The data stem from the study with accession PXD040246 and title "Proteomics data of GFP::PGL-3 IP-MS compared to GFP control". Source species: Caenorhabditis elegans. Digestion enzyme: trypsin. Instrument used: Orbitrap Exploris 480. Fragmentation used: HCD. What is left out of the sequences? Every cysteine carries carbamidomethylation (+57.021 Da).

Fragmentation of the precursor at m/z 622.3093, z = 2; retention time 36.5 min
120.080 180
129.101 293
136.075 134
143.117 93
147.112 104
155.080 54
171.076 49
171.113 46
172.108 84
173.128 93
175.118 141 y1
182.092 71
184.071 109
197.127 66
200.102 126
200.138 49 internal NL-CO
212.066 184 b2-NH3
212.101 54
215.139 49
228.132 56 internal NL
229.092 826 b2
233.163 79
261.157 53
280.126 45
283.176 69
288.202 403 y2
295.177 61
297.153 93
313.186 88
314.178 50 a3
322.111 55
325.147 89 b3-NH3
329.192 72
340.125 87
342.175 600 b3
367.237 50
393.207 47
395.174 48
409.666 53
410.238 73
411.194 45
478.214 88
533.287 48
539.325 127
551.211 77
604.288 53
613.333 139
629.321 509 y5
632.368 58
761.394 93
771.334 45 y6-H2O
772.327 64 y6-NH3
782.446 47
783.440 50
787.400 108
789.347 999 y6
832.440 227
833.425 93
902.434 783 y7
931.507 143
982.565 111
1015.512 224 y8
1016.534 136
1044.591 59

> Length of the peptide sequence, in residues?
Number of residues: 10.

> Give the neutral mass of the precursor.
1242.604 Da, where the mass equals 2 times (m/z − 1.00728).

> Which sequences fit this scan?
1. NNLICPEDLR (0.99)